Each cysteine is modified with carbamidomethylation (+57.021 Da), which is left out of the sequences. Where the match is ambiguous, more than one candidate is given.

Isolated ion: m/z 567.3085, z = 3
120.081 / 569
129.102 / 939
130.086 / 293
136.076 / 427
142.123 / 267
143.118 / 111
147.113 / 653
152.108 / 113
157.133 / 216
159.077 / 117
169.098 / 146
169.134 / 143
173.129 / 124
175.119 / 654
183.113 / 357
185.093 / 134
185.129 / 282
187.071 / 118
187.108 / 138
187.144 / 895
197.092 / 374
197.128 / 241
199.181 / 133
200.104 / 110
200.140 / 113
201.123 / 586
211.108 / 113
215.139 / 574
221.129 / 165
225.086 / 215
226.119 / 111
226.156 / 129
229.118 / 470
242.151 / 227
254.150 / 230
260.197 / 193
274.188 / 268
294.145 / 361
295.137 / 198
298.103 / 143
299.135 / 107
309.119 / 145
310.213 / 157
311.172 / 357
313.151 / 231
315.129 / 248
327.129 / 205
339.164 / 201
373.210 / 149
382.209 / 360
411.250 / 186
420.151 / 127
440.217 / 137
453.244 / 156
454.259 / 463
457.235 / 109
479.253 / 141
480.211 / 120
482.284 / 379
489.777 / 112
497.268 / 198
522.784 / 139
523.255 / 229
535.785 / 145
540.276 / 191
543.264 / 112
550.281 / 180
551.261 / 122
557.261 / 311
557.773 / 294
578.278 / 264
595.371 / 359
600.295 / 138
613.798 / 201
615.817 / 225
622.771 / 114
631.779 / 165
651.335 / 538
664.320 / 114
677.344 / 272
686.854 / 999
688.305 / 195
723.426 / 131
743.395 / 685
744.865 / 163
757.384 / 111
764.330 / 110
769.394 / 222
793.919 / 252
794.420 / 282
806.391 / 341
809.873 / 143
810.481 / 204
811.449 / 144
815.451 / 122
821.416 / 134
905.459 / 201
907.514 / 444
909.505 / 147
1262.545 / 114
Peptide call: LTIAAADQTHRDFIK
Certainty: secure
Modifications: none
Chemical formula: C75H122N22O23
Matched intensity: 32%
Backbone bonds with an ion: 9 of 14
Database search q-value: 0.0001
Precursor neutral mass: 1698.904 Da
Peaks accounted for: 686.854 (y12^2), 129.102 (y1-H2O), 187.144 (a2), 743.395 (y13^2), 147.113 (y1), 215.139 (b2), 120.081 (immonium F), 651.335 (y11^2), 130.086 (y1-NH3), 794.420 (y14^2+i), 793.919 (y14^2), 315.129 (internal-ADQ), 197.128 (b2-H2O), 615.817 (y10^2), 260.197 (y2), 310.213 (b3-H2O), 522.784 (y8^2), 815.451 (y6)

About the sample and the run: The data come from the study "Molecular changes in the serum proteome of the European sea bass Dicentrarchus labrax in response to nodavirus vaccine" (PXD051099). In terms of species, the sample is from Dicentrarchus labrax. Sample conditions: material: blood serum. The peptides come from proteins digested with trypsin. Spectra were acquired on Orbitrap Exploris 480.